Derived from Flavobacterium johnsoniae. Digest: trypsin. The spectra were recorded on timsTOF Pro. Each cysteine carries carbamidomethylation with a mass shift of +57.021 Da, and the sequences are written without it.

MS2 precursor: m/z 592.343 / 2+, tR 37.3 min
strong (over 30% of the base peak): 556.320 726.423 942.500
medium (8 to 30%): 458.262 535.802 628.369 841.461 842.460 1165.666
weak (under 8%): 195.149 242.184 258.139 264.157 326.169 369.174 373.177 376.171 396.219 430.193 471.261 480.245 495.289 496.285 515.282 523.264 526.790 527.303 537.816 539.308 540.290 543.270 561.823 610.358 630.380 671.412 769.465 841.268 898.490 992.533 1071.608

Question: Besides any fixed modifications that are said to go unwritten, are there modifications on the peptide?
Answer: Nope.

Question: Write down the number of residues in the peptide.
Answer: Length: 11 residues.

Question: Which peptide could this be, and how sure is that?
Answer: LKTDGIPNIGR 0.99

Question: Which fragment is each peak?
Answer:
242.184  b_2
458.262  b_4
496.285  b_10-H2O^2+
515.282  b_5
526.790  y_10-H2O^2+
535.802  y_10^2+
556.320  y_5
610.358  b_6-H2O
628.369  b_6
726.423  y_7
841.461  y_8
942.500  y_9
992.533  b_10-NH3